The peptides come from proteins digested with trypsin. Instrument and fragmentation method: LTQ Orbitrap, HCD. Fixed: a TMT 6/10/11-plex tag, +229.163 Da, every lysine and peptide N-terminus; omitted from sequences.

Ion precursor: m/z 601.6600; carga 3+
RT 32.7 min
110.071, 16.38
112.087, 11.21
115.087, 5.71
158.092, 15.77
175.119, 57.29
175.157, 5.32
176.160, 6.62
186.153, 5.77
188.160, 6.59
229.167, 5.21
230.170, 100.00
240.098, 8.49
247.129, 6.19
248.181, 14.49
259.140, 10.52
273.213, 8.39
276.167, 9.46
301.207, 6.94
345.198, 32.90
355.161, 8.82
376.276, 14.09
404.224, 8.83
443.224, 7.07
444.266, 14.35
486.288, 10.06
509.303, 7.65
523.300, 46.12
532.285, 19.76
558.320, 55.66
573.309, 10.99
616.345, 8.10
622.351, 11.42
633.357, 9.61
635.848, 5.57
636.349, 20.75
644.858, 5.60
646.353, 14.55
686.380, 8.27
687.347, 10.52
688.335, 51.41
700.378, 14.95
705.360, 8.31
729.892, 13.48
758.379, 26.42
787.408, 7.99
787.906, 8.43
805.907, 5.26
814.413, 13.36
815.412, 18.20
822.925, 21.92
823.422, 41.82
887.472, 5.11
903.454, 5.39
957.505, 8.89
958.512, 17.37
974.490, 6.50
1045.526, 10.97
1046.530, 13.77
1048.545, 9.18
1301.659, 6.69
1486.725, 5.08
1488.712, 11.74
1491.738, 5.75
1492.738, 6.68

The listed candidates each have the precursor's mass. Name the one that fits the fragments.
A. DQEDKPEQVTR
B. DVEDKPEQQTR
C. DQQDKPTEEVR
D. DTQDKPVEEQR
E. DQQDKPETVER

Candidate B, DVEDKPEQQTR. Match counts for b and y ions: 4 for A, 14 for B, 4 for C, 4 for D and 3 for E.

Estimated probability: 0.99
Labelled peaks: 112.09 [imm R-NH3], 158.09 [y_1-NH3], 175.12 [y_1], 230.17 [cleaved tag], 259.14 [y_2-NH3], 276.17 [y_2], 345.20 [b_1], 355.16 [PEQ internal], 404.22 [y_3], 444.27 [b_2], 523.30 [b_5++], 532.29 [y_4], 558.32 [y_7++], 573.31 [b_3], 636.35 [b_7++], 688.34 [b_4], 700.38 [b_8++], 729.89 [y_10++], 758.38 [y_6]